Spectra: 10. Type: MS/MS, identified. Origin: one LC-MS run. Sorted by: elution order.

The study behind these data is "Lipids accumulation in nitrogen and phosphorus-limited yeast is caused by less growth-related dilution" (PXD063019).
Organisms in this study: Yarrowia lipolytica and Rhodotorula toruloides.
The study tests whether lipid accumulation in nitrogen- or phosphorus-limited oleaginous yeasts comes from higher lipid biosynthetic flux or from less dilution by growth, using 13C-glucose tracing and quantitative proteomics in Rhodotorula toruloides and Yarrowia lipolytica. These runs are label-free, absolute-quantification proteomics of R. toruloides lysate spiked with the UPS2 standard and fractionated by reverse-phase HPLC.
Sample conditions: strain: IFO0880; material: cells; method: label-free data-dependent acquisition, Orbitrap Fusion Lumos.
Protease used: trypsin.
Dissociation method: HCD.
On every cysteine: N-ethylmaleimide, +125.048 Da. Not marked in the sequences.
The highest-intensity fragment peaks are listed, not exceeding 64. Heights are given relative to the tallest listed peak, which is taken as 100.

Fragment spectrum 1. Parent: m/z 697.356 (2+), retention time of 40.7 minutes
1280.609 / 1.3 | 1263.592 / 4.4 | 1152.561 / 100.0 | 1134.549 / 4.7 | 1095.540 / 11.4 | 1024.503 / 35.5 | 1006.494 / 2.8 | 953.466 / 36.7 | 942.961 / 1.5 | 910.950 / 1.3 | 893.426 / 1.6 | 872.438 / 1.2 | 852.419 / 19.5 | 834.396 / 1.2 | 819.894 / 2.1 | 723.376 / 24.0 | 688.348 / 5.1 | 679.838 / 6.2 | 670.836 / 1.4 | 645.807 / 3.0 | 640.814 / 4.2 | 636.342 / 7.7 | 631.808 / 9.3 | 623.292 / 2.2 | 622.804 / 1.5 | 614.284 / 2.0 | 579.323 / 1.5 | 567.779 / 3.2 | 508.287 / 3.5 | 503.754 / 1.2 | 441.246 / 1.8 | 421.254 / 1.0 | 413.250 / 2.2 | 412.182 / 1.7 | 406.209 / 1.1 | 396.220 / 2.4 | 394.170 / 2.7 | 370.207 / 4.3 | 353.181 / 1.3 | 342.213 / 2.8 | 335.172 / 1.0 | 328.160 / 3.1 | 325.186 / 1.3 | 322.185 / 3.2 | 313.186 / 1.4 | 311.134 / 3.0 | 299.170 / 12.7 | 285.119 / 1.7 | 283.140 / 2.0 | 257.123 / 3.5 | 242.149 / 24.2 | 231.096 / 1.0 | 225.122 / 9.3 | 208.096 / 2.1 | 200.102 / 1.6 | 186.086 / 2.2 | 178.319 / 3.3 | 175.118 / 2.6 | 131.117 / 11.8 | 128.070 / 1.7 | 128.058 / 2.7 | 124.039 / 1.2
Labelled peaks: 175.12 y1, 186.09 internal-QG, 200.10 internal-GAA, 225.12 b2-NH3, 231.10 internal-TE, 242.15 b2, 257.12 internal-QGA, 299.17 b3, 322.19 y2, 328.16 internal-QGAA, 342.21 a4, 353.18 b4-NH3, 370.21 b4, 413.25 a5, 421.25 y3, 441.25 b5, 503.75 y10-H2O++, 508.29 y4, 567.78 y12-H2O++, 579.32 y5, 631.81 y13-H2O++, 636.34 y6, 640.81 y13++, 688.35 prec-H2O++, 723.38 y7, 852.42 y8, 953.47 y9, 1006.49 y10-H2O, 1024.50 y10, 1095.54 y11, 1134.55 y12-H2O, 1152.56 y12, 1263.59 y13-NH3, 1280.61 y13
Top candidate: LQGAATESGASVFR [confident]
Explained intensity: 84%; Observed mass: 1392.697 Da; Order not fixed by the main ion series: none

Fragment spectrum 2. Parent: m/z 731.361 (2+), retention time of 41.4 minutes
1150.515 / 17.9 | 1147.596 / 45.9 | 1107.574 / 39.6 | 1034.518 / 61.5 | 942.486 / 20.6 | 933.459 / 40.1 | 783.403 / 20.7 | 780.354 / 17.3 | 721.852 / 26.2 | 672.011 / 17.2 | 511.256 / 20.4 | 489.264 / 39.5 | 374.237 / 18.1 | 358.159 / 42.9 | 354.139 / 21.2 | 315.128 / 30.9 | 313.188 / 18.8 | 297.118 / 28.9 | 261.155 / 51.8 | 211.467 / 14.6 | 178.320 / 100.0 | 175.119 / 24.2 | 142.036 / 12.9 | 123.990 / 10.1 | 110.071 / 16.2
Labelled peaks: 175.12 y1, 297.12 b3-H2O, 315.13 b3, 511.26 b5-H2O, 933.46 y8, 1034.52 y9, 1147.60 y10
Top candidate: EGQLTNDSLEVTR [probable]
Explained intensity: 33%; Observed mass: 1460.707 Da; Order not fixed by the main ion series: E1-Q3, N6-T12

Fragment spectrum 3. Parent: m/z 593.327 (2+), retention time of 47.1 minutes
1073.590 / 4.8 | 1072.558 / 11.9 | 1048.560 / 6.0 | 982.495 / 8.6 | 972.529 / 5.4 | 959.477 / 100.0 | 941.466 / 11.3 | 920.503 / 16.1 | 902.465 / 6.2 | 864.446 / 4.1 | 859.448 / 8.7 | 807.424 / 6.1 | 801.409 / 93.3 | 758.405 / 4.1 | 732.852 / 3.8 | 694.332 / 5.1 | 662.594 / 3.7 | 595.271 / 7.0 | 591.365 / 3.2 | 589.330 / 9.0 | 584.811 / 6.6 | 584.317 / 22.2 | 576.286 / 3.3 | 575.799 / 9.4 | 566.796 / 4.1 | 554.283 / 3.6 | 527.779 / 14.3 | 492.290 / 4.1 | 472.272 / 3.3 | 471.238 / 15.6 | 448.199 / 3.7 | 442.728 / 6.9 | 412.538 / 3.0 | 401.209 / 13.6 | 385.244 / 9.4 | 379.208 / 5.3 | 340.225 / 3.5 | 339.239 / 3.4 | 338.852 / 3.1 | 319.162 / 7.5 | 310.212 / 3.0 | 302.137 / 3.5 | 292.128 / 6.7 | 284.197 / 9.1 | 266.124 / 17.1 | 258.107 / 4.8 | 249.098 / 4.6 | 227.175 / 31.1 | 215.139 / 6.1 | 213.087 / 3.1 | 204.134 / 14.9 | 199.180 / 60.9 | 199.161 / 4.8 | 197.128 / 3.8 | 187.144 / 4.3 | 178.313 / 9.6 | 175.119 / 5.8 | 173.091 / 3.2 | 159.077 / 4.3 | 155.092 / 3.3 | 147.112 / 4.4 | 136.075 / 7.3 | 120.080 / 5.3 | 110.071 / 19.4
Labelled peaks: 159.08 internal-GT, 173.09 internal-AT, 175.12 y1, 187.14 internal-TL-CO, 197.13 internal-TL-H2O, 199.18 a2, 213.09 internal-PD, 215.14 internal-TL, 227.18 b2, 284.20 b3, 302.14 internal-EAT, 385.24 b4, 401.21 y7++, 442.73 y8-H2O++, 471.24 y9-H2O++, 527.78 y10-H2O++, 584.32 prec-H2O++, 584.81 prec-NH3++, 589.33 y5, 801.41 y7, 902.47 y8, 941.47 y9-H2O, 959.48 y9, 1072.56 y10
Top candidate: ILGTPDEATLR [confident]
Explained intensity: 65%; Observed mass: 1184.639 Da; Order not fixed by the main ion series: P5-D6, E7-L10

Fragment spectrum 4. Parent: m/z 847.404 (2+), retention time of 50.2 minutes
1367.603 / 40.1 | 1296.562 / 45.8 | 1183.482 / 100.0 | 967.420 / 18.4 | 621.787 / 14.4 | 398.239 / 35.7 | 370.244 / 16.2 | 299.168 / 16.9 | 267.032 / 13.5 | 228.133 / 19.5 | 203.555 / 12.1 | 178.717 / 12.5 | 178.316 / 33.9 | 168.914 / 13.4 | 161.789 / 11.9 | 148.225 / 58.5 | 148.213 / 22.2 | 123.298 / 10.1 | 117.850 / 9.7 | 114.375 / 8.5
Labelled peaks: 228.13 b3, 370.24 a5, 398.24 b5, 967.42 y7, 1183.48 y9, 1296.56 y10, 1367.60 y11
Top candidate: GGIVAISEEEYQENR [probable]
Explained intensity: 54%; Observed mass: 1692.793 Da; Order not fixed by the main ion series: G1-I3, S7-E8, E9-R15

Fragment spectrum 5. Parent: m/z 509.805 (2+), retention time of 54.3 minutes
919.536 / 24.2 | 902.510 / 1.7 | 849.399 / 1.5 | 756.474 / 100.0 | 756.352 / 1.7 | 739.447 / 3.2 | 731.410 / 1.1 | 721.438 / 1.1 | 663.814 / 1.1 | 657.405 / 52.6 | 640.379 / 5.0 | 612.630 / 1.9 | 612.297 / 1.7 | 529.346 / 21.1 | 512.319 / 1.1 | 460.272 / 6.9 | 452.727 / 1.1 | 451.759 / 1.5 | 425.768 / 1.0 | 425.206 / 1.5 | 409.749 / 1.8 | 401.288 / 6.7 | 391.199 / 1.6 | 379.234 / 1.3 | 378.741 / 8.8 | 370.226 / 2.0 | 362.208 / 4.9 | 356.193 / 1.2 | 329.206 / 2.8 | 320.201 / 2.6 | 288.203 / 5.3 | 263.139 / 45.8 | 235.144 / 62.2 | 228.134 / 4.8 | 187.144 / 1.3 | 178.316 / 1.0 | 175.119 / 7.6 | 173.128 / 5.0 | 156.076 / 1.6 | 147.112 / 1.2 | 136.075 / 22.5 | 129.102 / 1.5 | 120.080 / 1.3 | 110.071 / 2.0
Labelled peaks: 136.08 Y immonium, 175.12 y1, 228.13 internal-VQ, 235.14 a2, 263.14 b2, 288.20 y2, 329.21 y5++, 356.19 internal-VQQ, 362.21 b3, 370.23 y6-NH3++, 378.74 y6++, 391.20 internal-YVQ, 401.29 y3, 451.76 y7-NH3++, 460.27 y7++, 512.32 y4-NH3, 529.35 y4, 640.38 y5-NH3, 657.41 y5, 731.41 b6, 739.45 y6-NH3, 756.47 y6, 902.51 y7-NH3, 919.54 y7
Top candidate: VYVQQLLR [confident]
Explained intensity: 92%; Observed mass: 1017.595 Da; Order not fixed by the main ion series: none

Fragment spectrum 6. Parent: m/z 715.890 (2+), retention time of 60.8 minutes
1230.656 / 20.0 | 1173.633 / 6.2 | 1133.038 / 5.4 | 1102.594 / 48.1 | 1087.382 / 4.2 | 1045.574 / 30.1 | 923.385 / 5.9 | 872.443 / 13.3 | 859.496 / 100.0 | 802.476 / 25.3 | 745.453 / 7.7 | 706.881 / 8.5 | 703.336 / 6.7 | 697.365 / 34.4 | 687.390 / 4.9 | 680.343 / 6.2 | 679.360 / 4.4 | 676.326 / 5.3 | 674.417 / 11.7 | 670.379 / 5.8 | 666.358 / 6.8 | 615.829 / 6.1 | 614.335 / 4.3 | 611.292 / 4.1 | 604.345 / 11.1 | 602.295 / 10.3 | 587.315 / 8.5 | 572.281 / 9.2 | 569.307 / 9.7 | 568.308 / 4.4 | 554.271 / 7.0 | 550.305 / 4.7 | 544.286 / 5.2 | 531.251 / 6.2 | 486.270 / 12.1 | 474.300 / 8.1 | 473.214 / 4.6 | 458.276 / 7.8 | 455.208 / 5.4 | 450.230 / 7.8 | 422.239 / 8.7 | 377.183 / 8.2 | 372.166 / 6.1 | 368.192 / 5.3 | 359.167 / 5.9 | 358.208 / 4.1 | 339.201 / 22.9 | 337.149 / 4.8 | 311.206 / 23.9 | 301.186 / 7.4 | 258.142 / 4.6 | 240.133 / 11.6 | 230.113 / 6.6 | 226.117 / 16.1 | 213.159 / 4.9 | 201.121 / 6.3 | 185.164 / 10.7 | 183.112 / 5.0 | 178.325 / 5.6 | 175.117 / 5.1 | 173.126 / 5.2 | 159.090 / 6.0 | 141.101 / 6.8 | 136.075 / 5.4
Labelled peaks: 159.09 W immonium, 173.13 a2, 175.12 y1, 183.11 b2-H2O, 185.16 internal-LV-CO, 201.12 b2, 213.16 internal-LV, 230.11 internal-TGA, 240.13 b3-H2O, 258.14 b3, 368.19 b5-H2O, 372.17 internal-GAGW, 474.30 y4, 544.29 a6, 554.27 b6-H2O, 572.28 b6, 587.32 y12++, 611.29 b7-H2O, 615.83 y13++, 666.36 y14++, 674.42 y6, 706.88 prec-H2O++, 745.45 y7, 802.48 y8, 859.50 y9, 1045.57 y10, 1102.59 y11, 1173.63 y12, 1230.66 y13
Top candidate: VTGAGWGGATVSLVR [confident]
Explained intensity: 56%; Observed mass: 1429.765 Da; Order not fixed by the main ion series: T10-V11, S12-V14

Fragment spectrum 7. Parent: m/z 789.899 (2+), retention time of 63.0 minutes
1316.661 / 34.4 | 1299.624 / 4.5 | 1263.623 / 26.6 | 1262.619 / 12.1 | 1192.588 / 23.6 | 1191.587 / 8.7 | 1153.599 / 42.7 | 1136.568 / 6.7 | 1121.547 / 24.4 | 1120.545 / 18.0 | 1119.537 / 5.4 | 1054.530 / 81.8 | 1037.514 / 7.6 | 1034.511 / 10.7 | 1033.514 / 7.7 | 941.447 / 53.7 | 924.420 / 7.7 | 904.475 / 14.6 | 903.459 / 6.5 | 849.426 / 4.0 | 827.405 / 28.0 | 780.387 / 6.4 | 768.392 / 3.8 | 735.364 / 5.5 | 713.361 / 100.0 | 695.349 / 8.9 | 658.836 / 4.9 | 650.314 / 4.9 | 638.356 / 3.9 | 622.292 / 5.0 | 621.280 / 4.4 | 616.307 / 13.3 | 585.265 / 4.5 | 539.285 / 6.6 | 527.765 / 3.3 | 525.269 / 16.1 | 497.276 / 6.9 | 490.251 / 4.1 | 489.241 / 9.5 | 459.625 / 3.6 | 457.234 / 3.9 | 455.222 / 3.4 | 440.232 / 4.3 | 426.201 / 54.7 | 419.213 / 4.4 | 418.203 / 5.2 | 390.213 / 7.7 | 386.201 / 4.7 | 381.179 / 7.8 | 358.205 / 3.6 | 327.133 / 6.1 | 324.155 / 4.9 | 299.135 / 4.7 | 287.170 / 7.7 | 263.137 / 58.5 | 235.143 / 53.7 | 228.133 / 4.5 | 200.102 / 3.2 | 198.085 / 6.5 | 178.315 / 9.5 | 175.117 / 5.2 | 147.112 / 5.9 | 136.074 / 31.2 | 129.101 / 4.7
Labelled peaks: 129.10 y1-H2O, 136.07 Y immonium, 147.11 y1, 228.13 internal-LN, 235.14 a2, 263.14 b2, 324.16 internal-PPE, 327.13 internal-YY, 381.18 internal-PPEG, 390.21 y3, 426.20 b3, 497.28 a4, 525.27 b4, 527.77 y9++, 539.29 internal-YYVL, 616.31 y5, 638.36 b5, 650.31 y11-NH3++, 658.84 y11++, 695.35 y6-H2O, 713.36 y6, 735.36 b6-NH3, 827.41 y7, 924.42 y8-NH3, 941.45 y8, 1037.51 y9-NH3, 1054.53 y9, 1136.57 y10-NH3, 1153.60 y10, 1299.62 y11-NH3, 1316.66 y11
Top candidate: VYYVLNNPPEGWK [confident]
Explained intensity: 72%; Observed mass: 1577.783 Da; Order not fixed by the main ion series: V1-Y2, P9-E10, G11-W12
Further peaks fit a co-eluting peptide: GTGVAASELGLMAGADR, charge 2, m/z 788.39; its peaks: 175.12 y1, 386.20 b5, 418.20 y4, 489.24 y5, 1119.54 y11

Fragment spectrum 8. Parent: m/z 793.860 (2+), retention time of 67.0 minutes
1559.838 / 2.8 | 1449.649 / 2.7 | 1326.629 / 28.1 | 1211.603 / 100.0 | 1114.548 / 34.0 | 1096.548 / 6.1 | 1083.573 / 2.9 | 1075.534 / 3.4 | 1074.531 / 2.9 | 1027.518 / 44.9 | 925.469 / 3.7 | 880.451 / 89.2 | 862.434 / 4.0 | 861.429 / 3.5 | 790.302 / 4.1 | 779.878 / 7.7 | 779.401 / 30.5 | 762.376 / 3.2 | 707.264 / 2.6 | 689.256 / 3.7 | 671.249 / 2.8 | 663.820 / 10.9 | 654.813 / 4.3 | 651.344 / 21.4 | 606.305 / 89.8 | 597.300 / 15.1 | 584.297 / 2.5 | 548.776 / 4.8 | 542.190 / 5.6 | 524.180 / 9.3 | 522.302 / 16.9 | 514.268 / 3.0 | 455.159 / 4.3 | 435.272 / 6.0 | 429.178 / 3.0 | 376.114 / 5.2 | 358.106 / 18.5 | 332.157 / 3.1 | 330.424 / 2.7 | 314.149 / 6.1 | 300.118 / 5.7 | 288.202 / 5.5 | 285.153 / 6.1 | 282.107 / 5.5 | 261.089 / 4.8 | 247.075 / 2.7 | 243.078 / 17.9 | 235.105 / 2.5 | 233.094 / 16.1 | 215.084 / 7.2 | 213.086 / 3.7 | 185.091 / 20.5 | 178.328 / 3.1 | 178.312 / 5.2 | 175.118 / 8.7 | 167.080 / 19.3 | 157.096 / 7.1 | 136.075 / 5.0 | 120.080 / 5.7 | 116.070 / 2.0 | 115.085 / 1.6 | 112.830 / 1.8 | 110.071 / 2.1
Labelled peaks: 120.08 F immonium, 157.10 internal-PS-CO, 167.08 internal-PS-H2O, 175.12 y1, 185.09 internal-PS, 213.09 internal-DP, 233.09 a2, 235.11 internal-SF, 243.08 b2-H2O, 247.08 internal-MD, 261.09 b2, 282.11 internal-DPS-H2O, 288.20 y2, 300.12 internal-DPS, 314.15 internal-PSF-H2O, 332.16 internal-PSF, 358.11 b3-H2O, 376.11 b3, 435.27 y3, 455.16 b4-H2O, 514.27 y8++, 522.30 y4, 542.19 b5-H2O, 548.78 y9-H2O++, 597.30 y10-H2O++, 606.31 y10++, 651.34 y5, 654.81 y11-H2O++, 663.82 y11++, 689.26 b6-H2O, 707.26 b6, 762.38 y6-NH3, 779.40 y6, 790.30 b7-H2O, 862.43 y7-H2O, 880.45 y7, 1027.52 y8, 1096.55 y9-H2O, 1114.55 y9, 1211.60 y10, 1326.63 y11
Top candidate: EMDPSFTQESFLR [confident]
Explained intensity: 89%; Observed mass: 1585.705 Da; Order not fixed by the main ion series: E1-M2

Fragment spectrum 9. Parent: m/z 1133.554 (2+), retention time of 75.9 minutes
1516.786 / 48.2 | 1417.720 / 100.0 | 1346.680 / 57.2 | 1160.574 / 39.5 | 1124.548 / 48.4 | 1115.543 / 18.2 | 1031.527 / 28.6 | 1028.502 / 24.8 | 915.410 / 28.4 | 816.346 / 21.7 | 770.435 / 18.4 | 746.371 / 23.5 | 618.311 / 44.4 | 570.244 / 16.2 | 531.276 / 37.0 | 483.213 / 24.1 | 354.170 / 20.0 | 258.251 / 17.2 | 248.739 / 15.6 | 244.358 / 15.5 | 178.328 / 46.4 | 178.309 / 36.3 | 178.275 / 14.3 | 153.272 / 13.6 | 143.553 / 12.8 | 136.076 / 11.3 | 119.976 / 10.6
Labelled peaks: 136.08 Y immonium, 354.17 b3-NH3, 483.21 b4-NH3, 531.28 y5, 570.24 b5-NH3, 618.31 y6, 746.37 y7, 1031.53 y10, 1124.55 prec-H2O++, 1160.57 y11, 1346.68 y13, 1417.72 y14, 1516.79 y15
Top candidate: QELESYVASVEATLQSPEASK [probable]
Explained intensity: 63%; Observed mass: 2265.093 Da; Order not fixed by the main ion series: Q1-Y6, S9-V10, A12-L14, P17-K21

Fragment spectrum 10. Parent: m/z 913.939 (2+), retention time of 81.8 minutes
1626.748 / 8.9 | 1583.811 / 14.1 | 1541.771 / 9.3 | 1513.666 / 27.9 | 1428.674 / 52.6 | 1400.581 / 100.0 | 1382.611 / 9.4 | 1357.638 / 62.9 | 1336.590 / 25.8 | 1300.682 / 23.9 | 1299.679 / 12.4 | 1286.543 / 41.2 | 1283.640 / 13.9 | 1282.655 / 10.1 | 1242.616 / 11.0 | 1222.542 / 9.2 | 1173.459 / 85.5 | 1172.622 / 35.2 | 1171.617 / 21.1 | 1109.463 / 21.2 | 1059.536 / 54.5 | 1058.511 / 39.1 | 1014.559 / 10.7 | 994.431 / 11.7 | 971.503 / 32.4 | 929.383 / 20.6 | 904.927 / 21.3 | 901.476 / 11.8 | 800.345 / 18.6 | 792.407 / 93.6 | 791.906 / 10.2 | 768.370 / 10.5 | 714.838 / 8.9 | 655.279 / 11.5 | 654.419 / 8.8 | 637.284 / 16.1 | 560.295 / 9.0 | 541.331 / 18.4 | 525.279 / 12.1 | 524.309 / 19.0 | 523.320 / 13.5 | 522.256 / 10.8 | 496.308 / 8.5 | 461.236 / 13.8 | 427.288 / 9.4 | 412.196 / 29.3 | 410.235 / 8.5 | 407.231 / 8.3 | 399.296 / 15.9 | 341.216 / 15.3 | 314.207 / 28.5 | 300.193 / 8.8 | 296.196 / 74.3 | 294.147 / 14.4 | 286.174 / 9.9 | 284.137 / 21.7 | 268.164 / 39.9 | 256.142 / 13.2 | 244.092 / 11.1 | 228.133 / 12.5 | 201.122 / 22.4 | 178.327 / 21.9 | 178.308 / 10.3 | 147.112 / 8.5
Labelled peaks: 147.11 y1, 201.12 b2, 294.15 y2, 296.20 b3-H2O, 314.21 b3, 341.22 internal-LIN, 399.30 a4, 407.23 y3, 427.29 b4, 522.26 y4, 523.32 b5-H2O, 524.31 b5-NH3, 541.33 b5, 637.28 y5, 654.42 b6, 800.35 y6, 904.93 prec-H2O++, 929.38 y7, 994.43 y8-CH4SO, 1109.46 y9-CH4SO, 1173.46 y9, 1222.54 y10-CH4SO, 1286.54 y10, 1336.59 y11-CH4SO, 1400.58 y11, 1513.67 y12, 1626.75 y13
Top candidate: ISLINLDEEYDDLM[Oxidation]K [confident]
Explained intensity: 46%; Observed mass: 1825.863 Da; Order not fixed by the main ion series: I1-S2, D7-E8
Further peaks fit a co-eluting peptide: VSVLADCLNNIVNAEK, charge 2, m/z 913.97; its peaks: 286.17 b3, 461.24 y4, 1014.56 y9, 1242.62 y10, 1357.64 y11, 1428.67 y12